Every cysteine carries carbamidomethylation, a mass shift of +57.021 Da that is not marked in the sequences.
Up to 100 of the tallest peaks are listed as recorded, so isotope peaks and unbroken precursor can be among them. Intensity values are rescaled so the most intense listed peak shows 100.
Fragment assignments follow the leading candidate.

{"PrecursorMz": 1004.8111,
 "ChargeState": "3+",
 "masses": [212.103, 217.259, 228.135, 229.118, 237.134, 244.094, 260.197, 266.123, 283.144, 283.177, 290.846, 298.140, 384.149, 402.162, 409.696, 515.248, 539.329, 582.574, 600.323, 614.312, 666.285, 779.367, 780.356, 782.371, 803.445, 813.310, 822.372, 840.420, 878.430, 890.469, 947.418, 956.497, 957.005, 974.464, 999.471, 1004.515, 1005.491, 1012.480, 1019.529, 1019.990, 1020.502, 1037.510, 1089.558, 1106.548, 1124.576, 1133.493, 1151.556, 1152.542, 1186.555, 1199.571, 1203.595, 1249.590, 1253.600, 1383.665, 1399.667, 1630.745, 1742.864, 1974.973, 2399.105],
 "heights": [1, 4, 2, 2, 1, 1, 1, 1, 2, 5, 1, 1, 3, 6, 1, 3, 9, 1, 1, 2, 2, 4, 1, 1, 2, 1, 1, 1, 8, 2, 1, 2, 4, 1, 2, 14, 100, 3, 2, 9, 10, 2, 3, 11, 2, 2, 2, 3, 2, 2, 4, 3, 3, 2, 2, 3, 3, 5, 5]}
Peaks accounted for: 212.103 [b4^2], 228.135 [int VGA], 237.134 [b2], 260.197 [y2], 666.285 [b6], 779.367 [b7], 803.445 [y7], 878.430 [b8], 1019.529 [y9], 1106.548 [y10], 1203.595 [b12-17], 1253.600 [y11], 1383.665 [b13]
Candidate sequences:
  VHEGDQIVGATIYFDNM(ox)SSEETAELLK (fairly confident, 90%)
Chemical formula: C130H202N32O48S; Theoretical neutral mass: 3011.4070 Da; Error: +1.5 ppm; Source protein: AHNAK nucleoprotein (ahnak, F1QZ50); Position in protein: 50-76; Protein's organism: Danio rerio; Observed mass: 3011.411 Da; Stretches of unproven order: V1-H2, E3-G4, D5-Q6, G9-Y13, F14-N16, S19-E20, E21-L25, L26-K27

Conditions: Derived from Danio rerio. Experimental condition: material: regenerating mandible tissue. The sample was digested using trypsin. The measurements were made on Q Exactive HF. Fragments with a clear isotope pattern were recalculated as singly charged ions.